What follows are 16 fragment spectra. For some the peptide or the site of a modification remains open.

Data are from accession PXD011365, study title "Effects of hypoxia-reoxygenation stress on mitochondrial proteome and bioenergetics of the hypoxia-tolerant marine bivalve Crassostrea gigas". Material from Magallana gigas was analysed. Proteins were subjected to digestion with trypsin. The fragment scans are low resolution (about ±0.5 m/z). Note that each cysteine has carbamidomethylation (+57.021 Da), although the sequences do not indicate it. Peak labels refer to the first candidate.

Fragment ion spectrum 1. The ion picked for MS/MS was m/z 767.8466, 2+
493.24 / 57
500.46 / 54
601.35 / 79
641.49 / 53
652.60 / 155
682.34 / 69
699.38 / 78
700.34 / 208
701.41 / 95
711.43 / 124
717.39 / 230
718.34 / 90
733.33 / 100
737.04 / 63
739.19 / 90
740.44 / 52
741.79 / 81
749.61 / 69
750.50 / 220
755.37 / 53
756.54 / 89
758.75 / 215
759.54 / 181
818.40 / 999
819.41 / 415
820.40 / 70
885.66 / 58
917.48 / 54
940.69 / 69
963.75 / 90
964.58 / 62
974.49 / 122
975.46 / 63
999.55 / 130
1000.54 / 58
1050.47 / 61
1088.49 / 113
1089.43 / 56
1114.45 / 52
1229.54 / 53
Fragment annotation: none
Plausible peptides: no peptide assigned

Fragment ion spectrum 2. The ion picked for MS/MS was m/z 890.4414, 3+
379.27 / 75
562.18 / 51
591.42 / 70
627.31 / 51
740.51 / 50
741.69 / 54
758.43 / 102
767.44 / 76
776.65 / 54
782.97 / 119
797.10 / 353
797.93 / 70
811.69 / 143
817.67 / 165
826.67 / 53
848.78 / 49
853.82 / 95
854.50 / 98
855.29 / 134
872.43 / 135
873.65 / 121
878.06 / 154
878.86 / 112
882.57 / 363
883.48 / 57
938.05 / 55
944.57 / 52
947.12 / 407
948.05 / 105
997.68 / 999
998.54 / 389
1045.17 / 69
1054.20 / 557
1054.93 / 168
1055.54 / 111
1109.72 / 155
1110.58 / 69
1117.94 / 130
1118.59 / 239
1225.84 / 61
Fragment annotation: none
Plausible peptides: no peptide assigned

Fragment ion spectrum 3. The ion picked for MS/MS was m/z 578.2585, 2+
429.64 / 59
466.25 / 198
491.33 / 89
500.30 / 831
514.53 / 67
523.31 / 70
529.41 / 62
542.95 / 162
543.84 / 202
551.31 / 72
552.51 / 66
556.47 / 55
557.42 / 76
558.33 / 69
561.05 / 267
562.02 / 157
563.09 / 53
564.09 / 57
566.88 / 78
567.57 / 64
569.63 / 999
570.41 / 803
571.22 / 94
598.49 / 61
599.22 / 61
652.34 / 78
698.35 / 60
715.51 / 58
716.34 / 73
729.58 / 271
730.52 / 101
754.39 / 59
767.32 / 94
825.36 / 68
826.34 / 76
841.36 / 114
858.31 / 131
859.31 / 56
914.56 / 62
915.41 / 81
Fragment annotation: 569.63 -> prec-H2O²⁺ | 825.36 -> y7
Plausible peptides:
  CGIDTFNSNK (prob. 50%)

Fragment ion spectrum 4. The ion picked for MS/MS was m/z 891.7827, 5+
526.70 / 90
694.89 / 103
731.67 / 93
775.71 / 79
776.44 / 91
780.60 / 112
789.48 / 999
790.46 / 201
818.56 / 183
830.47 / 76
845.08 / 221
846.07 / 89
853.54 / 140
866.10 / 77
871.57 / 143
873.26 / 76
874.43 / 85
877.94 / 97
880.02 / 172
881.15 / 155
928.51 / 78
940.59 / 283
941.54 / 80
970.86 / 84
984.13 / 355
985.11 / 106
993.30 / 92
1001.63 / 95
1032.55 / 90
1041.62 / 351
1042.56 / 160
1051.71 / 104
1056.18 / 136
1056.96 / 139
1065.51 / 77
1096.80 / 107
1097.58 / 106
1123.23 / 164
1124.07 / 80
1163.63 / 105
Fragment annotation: none
Plausible peptides: unidentified

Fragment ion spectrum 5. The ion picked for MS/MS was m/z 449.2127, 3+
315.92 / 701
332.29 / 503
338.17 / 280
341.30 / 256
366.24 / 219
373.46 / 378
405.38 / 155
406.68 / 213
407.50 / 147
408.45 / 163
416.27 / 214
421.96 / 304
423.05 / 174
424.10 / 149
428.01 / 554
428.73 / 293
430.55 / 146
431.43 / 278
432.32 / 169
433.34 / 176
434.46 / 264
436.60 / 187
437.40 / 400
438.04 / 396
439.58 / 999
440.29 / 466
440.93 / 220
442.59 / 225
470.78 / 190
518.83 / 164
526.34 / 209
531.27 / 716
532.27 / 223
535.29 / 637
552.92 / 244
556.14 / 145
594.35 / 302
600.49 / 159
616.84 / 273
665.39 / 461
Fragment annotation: none
Plausible peptides: not identified

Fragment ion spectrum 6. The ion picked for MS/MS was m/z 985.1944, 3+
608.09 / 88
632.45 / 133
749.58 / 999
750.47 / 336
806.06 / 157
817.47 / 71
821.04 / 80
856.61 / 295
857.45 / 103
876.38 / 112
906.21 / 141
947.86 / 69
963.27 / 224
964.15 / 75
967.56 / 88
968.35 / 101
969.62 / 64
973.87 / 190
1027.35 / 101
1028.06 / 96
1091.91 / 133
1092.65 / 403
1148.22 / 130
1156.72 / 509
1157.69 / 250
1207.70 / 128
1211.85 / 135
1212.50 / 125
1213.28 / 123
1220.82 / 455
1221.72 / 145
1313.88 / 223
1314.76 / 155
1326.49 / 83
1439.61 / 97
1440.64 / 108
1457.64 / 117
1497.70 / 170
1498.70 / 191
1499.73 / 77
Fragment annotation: none
Plausible peptides: no confident match

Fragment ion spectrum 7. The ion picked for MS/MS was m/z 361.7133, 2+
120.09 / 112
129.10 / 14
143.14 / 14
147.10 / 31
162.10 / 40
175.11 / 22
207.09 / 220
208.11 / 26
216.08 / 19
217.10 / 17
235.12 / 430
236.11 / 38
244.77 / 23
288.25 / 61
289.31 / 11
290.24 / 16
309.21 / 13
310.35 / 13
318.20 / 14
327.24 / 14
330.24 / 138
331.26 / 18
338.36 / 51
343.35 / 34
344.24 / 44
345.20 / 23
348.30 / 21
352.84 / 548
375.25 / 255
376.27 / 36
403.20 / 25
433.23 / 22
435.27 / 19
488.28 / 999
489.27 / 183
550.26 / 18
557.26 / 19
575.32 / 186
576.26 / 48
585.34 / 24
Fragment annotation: 120.09 -> imm. F | 147.10 -> y1 | 207.09 -> a2 | 235.12 -> b2 | 244.77 -> y5²⁺ | 352.84 -> prec-H2O²⁺ | 403.20 -> b4-NH3 | 488.28 -> y5 | 489.27 -> y5 iso1
Plausible peptides:
  SFGKVGK (prob. 40%)

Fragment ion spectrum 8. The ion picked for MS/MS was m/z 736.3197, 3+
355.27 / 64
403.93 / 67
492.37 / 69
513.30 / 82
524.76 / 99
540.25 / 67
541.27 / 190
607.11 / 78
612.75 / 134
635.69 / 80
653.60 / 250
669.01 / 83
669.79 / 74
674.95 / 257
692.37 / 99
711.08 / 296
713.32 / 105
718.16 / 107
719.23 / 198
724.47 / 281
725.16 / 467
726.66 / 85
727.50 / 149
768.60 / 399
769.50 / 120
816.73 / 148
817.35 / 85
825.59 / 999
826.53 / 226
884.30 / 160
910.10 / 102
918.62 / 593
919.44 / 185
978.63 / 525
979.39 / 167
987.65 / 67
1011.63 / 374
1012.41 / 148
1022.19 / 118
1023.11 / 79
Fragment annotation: none
Plausible peptides: unknown

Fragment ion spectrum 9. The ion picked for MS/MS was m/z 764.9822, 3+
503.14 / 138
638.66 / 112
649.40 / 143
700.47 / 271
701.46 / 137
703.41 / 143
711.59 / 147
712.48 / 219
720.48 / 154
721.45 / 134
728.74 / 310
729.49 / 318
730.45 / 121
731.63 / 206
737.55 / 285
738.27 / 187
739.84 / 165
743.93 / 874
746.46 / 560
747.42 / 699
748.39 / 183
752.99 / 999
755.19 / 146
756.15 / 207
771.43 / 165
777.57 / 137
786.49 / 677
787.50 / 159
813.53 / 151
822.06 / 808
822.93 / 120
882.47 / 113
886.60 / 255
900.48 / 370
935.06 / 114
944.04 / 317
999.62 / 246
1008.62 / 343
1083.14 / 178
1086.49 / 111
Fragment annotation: none
Plausible peptides: no reliable match

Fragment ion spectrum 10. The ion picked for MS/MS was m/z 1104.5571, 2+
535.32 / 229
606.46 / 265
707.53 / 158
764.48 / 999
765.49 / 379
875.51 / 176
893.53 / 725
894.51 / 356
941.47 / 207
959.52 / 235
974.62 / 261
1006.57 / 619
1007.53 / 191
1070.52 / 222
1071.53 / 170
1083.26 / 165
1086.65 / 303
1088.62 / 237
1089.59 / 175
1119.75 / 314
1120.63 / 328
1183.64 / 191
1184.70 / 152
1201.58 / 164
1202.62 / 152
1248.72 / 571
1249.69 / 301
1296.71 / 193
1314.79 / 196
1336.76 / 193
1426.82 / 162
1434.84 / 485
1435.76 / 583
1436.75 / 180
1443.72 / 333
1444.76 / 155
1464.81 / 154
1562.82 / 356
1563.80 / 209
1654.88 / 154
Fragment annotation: 535.32 -> y5 | 606.46 -> y6 | 707.53 -> y7 | 764.48 -> y8 | 765.49 -> y8 iso1 | 875.51 -> y9-H2O | 893.53 -> y9 | 894.51 -> y9 iso1 | 941.47 -> b8-H2O | 959.52 -> b8 | 1006.57 -> y10 | 1007.53 -> y10 iso1 | 1070.52 -> b9-H2O | 1088.62 -> b9 | 1089.59 -> b9 iso1 | 1119.75 -> y11 | 1183.64 -> b10-H2O | 1184.70 -> b10-H2O iso1 | 1201.58 -> b10 | 1202.62 -> b10 iso1 | 1248.72 -> y12 | 1249.69 -> y12 iso1 | 1296.71 -> b11-H2O | 1314.79 -> b11 | 1426.82 -> b12-NH3 | 1434.84 -> y13 | 1443.72 -> b12 | 1444.76 -> b12 iso1 | 1562.82 -> y14 | 1563.80 -> y14 iso1 | 1654.88 -> b15-H2O
Plausible peptides:
  ESLSDLQWELLEGTATLSSK picked at isotope +1 (prob. 90%)
Intensity explained: 80%

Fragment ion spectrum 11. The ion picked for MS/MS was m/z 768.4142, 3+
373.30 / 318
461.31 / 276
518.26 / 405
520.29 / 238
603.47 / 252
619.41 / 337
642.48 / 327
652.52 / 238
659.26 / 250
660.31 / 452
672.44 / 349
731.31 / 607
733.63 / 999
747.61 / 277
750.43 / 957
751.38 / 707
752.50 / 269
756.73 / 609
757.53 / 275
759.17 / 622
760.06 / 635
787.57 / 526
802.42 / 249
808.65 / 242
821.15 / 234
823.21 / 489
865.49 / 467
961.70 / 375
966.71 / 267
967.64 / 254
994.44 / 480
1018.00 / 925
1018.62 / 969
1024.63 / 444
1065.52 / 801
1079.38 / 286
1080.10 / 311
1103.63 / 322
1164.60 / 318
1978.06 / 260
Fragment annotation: none
Plausible peptides: unknown

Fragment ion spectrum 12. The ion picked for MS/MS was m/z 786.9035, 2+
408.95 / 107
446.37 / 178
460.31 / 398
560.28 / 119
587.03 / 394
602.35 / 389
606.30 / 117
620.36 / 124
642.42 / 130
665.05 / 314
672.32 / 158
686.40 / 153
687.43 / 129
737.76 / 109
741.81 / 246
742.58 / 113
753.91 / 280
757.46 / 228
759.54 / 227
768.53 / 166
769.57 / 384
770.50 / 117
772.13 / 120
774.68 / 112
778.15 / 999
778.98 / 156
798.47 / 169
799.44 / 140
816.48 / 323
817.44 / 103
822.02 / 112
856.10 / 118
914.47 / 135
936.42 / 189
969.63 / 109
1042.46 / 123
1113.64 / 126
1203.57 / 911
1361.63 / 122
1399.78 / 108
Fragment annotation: 408.95 -> y6²⁺ | 460.31 -> y3 | 587.03 -> y9²⁺ | 642.42 -> b6 | 686.40 -> y5-NH3 | 757.46 -> b7 | 778.15 -> prec-H2O²⁺ | 798.47 -> y6-H2O | 816.48 -> y6 | 817.44 -> y6 iso1 | 914.47 -> y7-NH3 | 1042.46 -> y8-NH3 | 1113.64 -> b10
Plausible peptides:
  AISELQDLQDRER (prob. 80%)

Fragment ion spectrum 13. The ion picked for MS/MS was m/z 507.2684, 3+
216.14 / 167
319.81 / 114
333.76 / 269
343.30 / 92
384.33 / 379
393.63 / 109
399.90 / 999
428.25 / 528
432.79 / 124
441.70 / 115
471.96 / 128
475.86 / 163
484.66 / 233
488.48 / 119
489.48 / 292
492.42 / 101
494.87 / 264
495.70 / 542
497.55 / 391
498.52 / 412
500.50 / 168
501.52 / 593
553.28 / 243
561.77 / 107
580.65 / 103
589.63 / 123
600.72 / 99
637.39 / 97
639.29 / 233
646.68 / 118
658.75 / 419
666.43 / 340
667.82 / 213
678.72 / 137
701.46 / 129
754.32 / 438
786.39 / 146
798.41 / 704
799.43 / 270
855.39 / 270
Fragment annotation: none
Plausible peptides: no reliable match

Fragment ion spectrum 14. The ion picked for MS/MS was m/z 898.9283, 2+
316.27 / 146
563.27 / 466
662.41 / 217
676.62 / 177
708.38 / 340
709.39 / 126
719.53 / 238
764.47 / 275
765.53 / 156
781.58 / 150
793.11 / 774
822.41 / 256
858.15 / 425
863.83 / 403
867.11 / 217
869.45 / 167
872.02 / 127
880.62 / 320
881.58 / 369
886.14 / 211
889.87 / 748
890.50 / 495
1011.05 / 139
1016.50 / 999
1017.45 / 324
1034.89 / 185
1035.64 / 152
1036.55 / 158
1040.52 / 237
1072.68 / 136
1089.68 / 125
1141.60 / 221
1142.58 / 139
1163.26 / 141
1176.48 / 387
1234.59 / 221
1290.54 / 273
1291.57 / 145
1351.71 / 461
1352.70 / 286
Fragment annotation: 563.27 -> y4 | 662.41 -> y5 | 719.53 -> y11²⁺ | 764.47 -> b6-NH3 | 765.53 -> b6-NH3 iso1 | 793.11 -> y12²⁺ | 889.87 -> prec-H2O²⁺ | 1016.50 -> y8 | 1017.45 -> y8 iso1 | 1176.48 -> y9 | 1234.59 -> b10 | 1290.54 -> y10 | 1291.57 -> y10 iso1
Plausible peptides:
  VLFFNCPEQVCVER (prob. 99%)
Error: +1.9 ppm
Intensity explained: 45%
Source protein: UMP-CMP kinase (A0A8W8LQ77)

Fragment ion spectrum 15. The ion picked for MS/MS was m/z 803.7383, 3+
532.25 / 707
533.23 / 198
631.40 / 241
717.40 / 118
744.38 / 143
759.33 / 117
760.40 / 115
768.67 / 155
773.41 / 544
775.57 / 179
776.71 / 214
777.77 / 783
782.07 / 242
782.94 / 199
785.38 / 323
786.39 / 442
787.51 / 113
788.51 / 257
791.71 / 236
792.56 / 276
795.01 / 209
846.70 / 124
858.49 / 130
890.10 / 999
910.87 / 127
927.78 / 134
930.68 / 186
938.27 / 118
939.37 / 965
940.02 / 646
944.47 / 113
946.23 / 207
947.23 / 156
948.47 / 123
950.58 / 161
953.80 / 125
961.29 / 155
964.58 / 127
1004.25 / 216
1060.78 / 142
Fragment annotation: none
Plausible peptides: none found

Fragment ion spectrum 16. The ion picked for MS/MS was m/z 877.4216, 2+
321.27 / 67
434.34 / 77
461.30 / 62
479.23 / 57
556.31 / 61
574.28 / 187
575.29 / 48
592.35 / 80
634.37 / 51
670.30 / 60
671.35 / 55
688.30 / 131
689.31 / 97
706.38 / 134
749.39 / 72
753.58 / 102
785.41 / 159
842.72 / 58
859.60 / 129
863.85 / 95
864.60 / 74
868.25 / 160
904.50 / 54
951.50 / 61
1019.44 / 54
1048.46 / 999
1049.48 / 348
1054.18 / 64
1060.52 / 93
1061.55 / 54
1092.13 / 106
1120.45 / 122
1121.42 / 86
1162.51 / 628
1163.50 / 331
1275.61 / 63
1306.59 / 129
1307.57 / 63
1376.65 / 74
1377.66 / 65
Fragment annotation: 434.34 -> y4 | 868.25 -> prec-H2O²⁺ | 904.50 -> b8 | 1060.52 -> y9-H2O | 1376.65 -> y12
Plausible peptides:
  ITYPSNDICKQGTEK (prob. 25%)
  QCREAMVM[+15.9949]LQGISSK (prob. 15%)
  QCREAM[+15.9949]VMLQGISSK (prob. 10%)